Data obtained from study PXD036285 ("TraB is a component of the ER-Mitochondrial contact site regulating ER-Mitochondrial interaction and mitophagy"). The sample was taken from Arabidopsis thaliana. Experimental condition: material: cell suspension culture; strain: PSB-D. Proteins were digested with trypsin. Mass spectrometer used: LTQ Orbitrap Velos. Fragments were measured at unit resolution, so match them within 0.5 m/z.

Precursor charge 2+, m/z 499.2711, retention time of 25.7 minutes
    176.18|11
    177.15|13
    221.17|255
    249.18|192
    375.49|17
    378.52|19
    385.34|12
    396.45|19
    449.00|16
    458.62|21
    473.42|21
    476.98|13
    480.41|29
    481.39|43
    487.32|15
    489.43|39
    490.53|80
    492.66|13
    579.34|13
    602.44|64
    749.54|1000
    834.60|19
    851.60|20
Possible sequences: {"TFFENLVK": "firm, 99%"}
Modified residues: none
Formula: C48H72N10O13
Calculated monoisotopic mass: 996.5280 Da
Error: -0.4 ppm
Intensity explained: 84%
Bonds covered: 4 of 7
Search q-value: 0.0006
Species: Arabidopsis thaliana
Observed mass: 996.528 Da
Order not fixed by the main ion series: T1-F2, N5-V7
Peak labels:
221.17: a2
249.18: b2
473.42: y4
490.53: p-H2O^2
602.44: y5
749.54: y6
851.60: b7